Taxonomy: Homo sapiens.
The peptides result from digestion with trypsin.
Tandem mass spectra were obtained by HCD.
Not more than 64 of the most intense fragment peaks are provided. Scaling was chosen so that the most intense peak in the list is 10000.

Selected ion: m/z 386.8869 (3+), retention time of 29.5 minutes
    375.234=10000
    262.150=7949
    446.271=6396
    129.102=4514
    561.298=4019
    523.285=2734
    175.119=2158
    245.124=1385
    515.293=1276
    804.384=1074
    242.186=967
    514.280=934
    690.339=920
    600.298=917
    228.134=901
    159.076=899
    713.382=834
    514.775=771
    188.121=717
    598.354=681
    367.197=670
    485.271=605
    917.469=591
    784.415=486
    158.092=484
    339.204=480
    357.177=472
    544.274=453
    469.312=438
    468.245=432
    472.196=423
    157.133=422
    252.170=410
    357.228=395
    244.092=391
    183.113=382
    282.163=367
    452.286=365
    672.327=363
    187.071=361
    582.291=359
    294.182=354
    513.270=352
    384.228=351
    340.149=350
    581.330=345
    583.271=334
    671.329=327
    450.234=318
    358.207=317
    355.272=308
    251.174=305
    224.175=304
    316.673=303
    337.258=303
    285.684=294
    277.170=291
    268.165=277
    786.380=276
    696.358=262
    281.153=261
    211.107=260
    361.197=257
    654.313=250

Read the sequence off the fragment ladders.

The precursor sits at m/z 386.8869 with charge 3+, so the neutral mass is 1157.639 Da.

y series | from C-terminus | start H2O + H+ (19.018):
y1 175.119: +156.101 = R
y2 262.150: +87.031 = S
y3 375.234: +113.084 = L/I
y4 446.271: +71.037 = A
y5 561.298: +115.027 = tentatively D
y6 690.339: +129.041 = E
y7 804.384: +114.045 = N
y8 917.469: +113.085 = L/I
Mass difference, last y ion to MH+: 241.18 = maybe K + L/I; order not shown

b ladder, starting at 1.007 for a proton, read from the N-terminus:
b2 242.186: +241.179 = maybe K + L/I; order not shown
b3 355.272: +113.086 = L/I
b4 469.312: +114.040 = N
b5 598.354: +129.042 = E
b6 713.382: +115.028 = tentatively D
b7 784.415: +71.033 = A
From: last b ion; to: whole peptide (MH+ - H2O); difference: 356.22 = an unassigned stretch

Putting the steps together: [241.179 Da]LNE[115.028 Da]ALSR. This is not a full sequence. Any L could be I.

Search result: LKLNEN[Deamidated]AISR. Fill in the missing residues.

241.179 = LK (calculated 241.179)
115.028 = N[Deamidated] (calculated 115.027)
Its calculated mass is 1157.640 Da, and the precursor gives 1157.639.

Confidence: 99%
Peak labels:
* 158.092 = y1-NH3
* 159.076 = int. N[Deamidated]A-CO
* 175.119 = y1
* 187.071 = int. N[Deamidated]A
* 188.121 = y3++
* 224.175 = b2-H2O
* 228.134 = int. LN
* 242.186 = b2
* 244.092 = int. NE
* 245.124 = y2-NH3
* 262.150 = y2
* 281.153 = y5++
* 337.258 = b3-H2O
* 355.272 = b3
* 357.177 = int. LNE
* 358.207 = y3-NH3
* 375.234 = y3
* 446.271 = y4
* 450.234 = y8-H2O++
* 452.286 = b4-NH3
* 469.312 = b4
* 485.271 = int. KLNE
* 514.280 = y9-H2O++
* 514.775 = y9-NH3++
* 523.285 = y9++
* 544.274 = y5-NH3
* 561.298 = y5
* 581.330 = b5-NH3
* 598.354 = b5
* 672.327 = y6-H2O
* 690.339 = y6
* 696.358 = b6-NH3
* 713.382 = b6
* 784.415 = b7
* 786.380 = y7-H2O
* 804.384 = y7
* 917.469 = y8